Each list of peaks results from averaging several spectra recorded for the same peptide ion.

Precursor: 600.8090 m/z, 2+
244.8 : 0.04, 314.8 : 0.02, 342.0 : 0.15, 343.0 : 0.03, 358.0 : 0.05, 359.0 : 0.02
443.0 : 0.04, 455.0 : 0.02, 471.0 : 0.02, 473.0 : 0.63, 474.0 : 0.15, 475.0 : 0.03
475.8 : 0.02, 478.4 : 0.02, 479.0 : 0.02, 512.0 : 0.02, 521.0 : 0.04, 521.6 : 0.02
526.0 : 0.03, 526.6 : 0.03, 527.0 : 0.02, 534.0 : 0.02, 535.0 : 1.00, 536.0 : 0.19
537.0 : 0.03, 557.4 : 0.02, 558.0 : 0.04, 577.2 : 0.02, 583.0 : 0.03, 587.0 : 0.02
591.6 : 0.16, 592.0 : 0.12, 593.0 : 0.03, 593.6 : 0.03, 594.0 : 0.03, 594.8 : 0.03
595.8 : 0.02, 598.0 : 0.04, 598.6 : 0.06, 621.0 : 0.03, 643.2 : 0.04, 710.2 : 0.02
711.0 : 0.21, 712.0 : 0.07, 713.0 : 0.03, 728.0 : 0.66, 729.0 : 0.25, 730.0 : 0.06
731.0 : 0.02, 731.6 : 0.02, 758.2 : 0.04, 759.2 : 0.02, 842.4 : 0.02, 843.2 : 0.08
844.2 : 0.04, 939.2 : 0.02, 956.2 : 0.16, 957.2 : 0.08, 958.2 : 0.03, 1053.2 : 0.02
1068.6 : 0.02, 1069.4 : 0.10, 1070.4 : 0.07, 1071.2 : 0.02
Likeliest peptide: ANEQDGIDLII
Reliability: 99%
Other contenders: none found
PTMs: none; Formula: C51H85N13O20; Matched intensity: 55%
What each peak is:
244.8 : 0.04 y2, 314.8 : 0.02 unassigned, 342.0 : 0.15 unassigned, 343.0 : 0.03 unassigned, 358.0 : 0.05 y3, 359.0 : 0.02 unassigned
443.0 : 0.04 b4, 455.0 : 0.02 unassigned, 471.0 : 0.02 unassigned, 473.0 : 0.63 y4, 474.0 : 0.15 y4 iso1, 475.0 : 0.03 unassigned
475.8 : 0.02 unassigned, 478.4 : 0.02 unassigned, 479.0 : 0.02 unassigned, 512.0 : 0.02 unassigned, 521.0 : 0.04 unassigned, 521.6 : 0.02 unassigned
526.0 : 0.03 unassigned, 526.6 : 0.03 unassigned, 527.0 : 0.02 unassigned, 534.0 : 0.02 unassigned, 535.0 : 1.00 unassigned, 536.0 : 0.19 unassigned
537.0 : 0.03 unassigned, 557.4 : 0.02 unassigned, 558.0 : 0.04 b5, 577.2 : 0.02 unassigned, 583.0 : 0.03 unassigned, 587.0 : 0.02 a6
591.6 : 0.16 parent-H2O²⁺, 592.0 : 0.12 unassigned, 593.0 : 0.03 unassigned, 593.6 : 0.03 unassigned, 594.0 : 0.03 unassigned, 594.8 : 0.03 unassigned
595.8 : 0.02 unassigned, 598.0 : 0.04 b6-NH3, 598.6 : 0.06 unassigned, 621.0 : 0.03 unassigned, 643.2 : 0.04 y6, 710.2 : 0.02 b7-H2O
711.0 : 0.21 b7-NH3, 712.0 : 0.07 b7-NH3 iso1, 713.0 : 0.03 unassigned, 728.0 : 0.66 b7, 729.0 : 0.25 b7 iso1, 730.0 : 0.06 unassigned
731.0 : 0.02 unassigned, 731.6 : 0.02 unassigned, 758.2 : 0.04 y7, 759.2 : 0.02 y7 iso1, 842.4 : 0.02 unassigned, 843.2 : 0.08 b8
844.2 : 0.04 b8 iso1, 939.2 : 0.02 unassigned, 956.2 : 0.16 b9, 957.2 : 0.08 b9 iso1, 958.2 : 0.03 unassigned, 1053.2 : 0.02 unassigned
1068.6 : 0.02 unassigned, 1069.4 : 0.10 b10, 1070.4 : 0.07 b10 iso1, 1071.2 : 0.02 unassigned

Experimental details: The sample material stems from Danio rerio. Precursor fragmentation: CID. Expect fragment mass errors of up to 0.5 m/z.